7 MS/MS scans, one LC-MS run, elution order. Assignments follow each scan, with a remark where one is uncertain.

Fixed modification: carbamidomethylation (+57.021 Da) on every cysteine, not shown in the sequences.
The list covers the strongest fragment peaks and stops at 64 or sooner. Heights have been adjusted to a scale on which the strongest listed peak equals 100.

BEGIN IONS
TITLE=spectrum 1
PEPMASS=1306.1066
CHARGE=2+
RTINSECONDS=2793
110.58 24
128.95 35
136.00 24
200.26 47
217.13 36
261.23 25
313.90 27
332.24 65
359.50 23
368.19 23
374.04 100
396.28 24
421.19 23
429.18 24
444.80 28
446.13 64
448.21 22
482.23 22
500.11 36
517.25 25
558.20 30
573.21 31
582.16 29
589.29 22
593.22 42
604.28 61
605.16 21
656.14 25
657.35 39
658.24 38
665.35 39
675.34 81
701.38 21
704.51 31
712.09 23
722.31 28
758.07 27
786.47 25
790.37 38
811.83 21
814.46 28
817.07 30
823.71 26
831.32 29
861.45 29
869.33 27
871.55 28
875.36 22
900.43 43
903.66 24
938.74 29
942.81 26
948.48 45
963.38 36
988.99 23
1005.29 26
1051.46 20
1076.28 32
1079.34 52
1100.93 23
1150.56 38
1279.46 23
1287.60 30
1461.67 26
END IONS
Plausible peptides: {"LMEIAQQQHAQ(+0.98)QQAGSADASANNAK": "likely", "LMEIAQQQHAQQ(+0.98)QAGSADASANNAK": "unlikely", "LMEIAQQQHAQQQ(+0.98)AGSADASANNAK": "unlikely"}
The peaks do not settle the modification site.
Explained peaks for the first candidate: y1-18 128.95; y2-18 200.26; a2 217.13; y3 332.24; b3 374.04; y4-17 429.18; y4 446.13; y5 517.25; b5 558.20; y6 604.28; y6 isotope 605.16; y7 675.34; b12(2+) 704.51; a7 786.47; y8 790.37; b7 814.46; y9 861.45; y10 948.48; y19(2+) 963.38; y11 1005.29; a9 1051.46; y12 1076.28; b9 1079.34; b10 1150.56; b11 1279.46; y15 1461.67

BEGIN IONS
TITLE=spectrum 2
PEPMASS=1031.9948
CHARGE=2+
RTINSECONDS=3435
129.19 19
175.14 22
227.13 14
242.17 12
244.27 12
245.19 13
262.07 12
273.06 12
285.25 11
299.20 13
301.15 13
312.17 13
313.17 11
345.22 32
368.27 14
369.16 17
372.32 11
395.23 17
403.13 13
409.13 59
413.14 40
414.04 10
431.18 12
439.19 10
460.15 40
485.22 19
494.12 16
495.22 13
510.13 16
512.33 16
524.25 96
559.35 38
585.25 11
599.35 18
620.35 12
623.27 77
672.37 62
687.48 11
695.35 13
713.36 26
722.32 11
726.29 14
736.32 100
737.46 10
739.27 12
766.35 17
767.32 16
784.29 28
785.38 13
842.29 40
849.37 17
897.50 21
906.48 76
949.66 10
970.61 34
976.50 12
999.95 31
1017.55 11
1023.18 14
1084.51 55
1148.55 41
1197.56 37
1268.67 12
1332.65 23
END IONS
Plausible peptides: {"GGGTGTN(+0.98)GQALNQGIIVDM(+15.99)SR": "likely", "GGGTGTNGQ(+0.98)ALNQGIIVDM(+15.99)SR": "unlikely"}
Explained peaks for the first candidate: y1 175.14; a4 or y2-17 245.19; y2 262.07; b4 273.06; b5-18 312.17; a6 403.13; y3 409.13; b6-18 413.14; b6-18 isotope 414.04; b6 431.18; y4 524.25; b8-18 585.25; y5 623.27; b9-18 713.36; y6 736.32; y6 isotope 737.46; b10-18 784.29; b10-18 isotope 785.38; y7 849.37; y8 906.48; y9-17 1017.55; precursor-18(2+) 1023.18; y10 1148.55; y12 1332.65

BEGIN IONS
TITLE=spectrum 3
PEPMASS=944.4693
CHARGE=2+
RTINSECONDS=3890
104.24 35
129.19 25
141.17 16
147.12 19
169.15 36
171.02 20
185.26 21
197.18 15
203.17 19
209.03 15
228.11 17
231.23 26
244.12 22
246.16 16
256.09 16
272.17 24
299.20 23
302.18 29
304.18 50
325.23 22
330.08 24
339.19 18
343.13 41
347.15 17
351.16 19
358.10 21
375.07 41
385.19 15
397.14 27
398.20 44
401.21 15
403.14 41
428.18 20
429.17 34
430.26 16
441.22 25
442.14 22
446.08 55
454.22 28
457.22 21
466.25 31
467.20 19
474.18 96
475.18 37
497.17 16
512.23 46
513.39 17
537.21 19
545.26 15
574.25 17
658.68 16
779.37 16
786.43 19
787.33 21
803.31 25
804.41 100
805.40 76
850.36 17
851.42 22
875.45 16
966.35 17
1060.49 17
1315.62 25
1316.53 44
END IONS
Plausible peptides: {"GDMVAVPASGQAPGLAN(+0.98)GFK": "confident"}
Mods: deamidation on N17
Explained peaks: immonium M 104.24; y1 147.12; b3 304.18; y3 351.16; b4-18 385.19; b4 403.14; y4 466.25; b5 474.18; b5 isotope 475.18; y5 537.21; a6 545.26; y12(2+) 574.25; y8-18 786.43; y8-17 787.33; y8 804.41; y9 875.45; y11 1060.49; y14 1315.62

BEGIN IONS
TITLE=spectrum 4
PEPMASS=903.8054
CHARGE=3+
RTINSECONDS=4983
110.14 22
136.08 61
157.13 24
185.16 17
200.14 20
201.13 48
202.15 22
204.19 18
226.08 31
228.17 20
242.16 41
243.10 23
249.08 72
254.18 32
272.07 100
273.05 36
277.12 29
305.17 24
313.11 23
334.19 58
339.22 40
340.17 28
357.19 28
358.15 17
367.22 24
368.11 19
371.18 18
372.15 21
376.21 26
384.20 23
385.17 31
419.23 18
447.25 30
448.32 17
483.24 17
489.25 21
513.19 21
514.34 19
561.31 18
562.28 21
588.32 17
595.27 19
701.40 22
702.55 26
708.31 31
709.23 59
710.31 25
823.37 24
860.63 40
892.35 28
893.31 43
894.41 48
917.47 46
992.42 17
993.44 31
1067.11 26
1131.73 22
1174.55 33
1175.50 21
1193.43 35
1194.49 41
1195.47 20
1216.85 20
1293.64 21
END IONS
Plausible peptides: {"LYGLENSVLHASHLGEASELVTNVR selected as M+1": "probable"}
Mods: none
From protein: Uncharacterized protein (SPN3US_0129, G5DEM2)
Taxon: Salmonella phage
Explained peaks: immonium H 110.14; immonium Y 136.08; y1-18 157.13; a2 249.08; b2 277.12; b3 334.19; y3-17 371.18; a4 419.23; b4 447.25; y4 489.25; y5 588.32; y6 701.40; b13-18(2+) 702.55; y16(2+) 860.63; y8 917.47; y20(2+) 1067.11; y21(2+) 1131.73; y11 1174.55; y11 isotope 1175.50; y23(2+) 1216.85

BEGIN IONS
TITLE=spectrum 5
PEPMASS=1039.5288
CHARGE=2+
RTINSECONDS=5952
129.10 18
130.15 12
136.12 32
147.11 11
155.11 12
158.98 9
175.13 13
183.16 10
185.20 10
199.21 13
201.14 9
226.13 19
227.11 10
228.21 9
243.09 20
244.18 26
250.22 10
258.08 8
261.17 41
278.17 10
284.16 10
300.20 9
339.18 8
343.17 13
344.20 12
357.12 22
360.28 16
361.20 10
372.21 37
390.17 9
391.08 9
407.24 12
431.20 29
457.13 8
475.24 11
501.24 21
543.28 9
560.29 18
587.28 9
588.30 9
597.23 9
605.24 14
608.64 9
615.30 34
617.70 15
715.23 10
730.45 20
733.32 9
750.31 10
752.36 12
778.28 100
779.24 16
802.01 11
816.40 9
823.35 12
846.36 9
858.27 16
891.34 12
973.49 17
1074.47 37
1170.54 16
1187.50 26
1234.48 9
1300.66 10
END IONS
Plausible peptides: {"EFLE(-18.01)NYLLTDQGLEAVNK": "likely", "E(-18.01)FLENYLLTDQGLEAVNK": "unlikely"}
The peaks do not settle the modification site.
Explained peaks for the first candidate: y1-18 129.10; immonium Y 136.12; y1 147.11; y2-18 243.09; y2 261.17; y3-17 343.17; y3 360.28; b3-18 372.21; b3 390.17; y4 431.20; b4 501.24; y5-17 543.28; y5 560.29; a5 587.28; b5-18 597.23; b5 615.30; y7 730.45; a6 750.31; b6 778.28; b6 isotope 779.24; b7 891.34; y9 973.49; y10 1074.47; y11 1187.50; y12 1300.66

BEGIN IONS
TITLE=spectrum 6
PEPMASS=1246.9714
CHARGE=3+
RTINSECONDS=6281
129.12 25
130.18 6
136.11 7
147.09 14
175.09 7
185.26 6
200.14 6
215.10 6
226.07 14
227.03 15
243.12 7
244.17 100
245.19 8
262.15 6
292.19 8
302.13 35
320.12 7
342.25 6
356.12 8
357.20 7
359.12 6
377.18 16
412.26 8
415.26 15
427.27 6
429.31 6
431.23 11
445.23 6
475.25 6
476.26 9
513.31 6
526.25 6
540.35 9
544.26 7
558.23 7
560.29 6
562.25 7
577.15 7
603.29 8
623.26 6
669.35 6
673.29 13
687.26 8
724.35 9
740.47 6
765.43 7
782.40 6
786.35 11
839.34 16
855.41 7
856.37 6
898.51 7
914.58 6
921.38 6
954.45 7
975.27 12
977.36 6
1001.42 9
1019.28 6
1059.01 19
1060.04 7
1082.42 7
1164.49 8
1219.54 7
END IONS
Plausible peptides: {"SDVLFNFNKSTLKPEGQQALDQLYSQLSNLDPK selected as M+1": "likely", "SDVLFNFN(+0.98)KSTLKPEGQQALDQLYSQLSNLDPK": "unlikely", "SDVLFN(+0.98)FNKSTLKPEGQQALDQLYSQLSNLDPK": "unlikely"}
The 1 Da shift has two readings: isotope or deamidation.
Explained peaks for the first candidate: y1-18 129.12; immonium Y 136.11; y1 147.09; a2 175.09; y2-18 226.07; y2-17 227.03; y2 244.17; b3 302.13; y3 359.12; b4 415.26; b5-18 544.26; b5 562.25; y6 673.29; y7 786.35; y8 914.58; y9 1001.42; y10 1164.49

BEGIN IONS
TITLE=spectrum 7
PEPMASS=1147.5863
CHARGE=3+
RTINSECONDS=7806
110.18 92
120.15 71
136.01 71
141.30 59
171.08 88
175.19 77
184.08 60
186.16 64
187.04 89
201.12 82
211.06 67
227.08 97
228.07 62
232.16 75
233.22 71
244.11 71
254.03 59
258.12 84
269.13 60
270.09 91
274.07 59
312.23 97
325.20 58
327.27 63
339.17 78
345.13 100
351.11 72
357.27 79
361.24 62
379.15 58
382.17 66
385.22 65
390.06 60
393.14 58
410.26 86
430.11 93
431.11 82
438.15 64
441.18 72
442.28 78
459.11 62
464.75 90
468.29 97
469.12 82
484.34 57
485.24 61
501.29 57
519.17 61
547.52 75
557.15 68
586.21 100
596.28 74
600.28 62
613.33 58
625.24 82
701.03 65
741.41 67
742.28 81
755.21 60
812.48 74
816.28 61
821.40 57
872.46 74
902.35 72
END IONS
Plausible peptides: unidentified

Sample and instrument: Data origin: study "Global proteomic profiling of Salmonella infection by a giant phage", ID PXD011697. The sample material stems from Salmonella phage SPN3US. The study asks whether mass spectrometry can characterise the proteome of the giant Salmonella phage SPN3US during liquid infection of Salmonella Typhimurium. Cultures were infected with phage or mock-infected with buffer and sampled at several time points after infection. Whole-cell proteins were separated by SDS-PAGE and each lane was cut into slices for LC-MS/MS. Conditions of this sample: material: cells; medium: M9CA medium with glucose. The digesting enzyme was trypsin. Measured on Orbitrap Fusion Lumos. Fragment masses are of low resolution, good to about 0.5 m/z.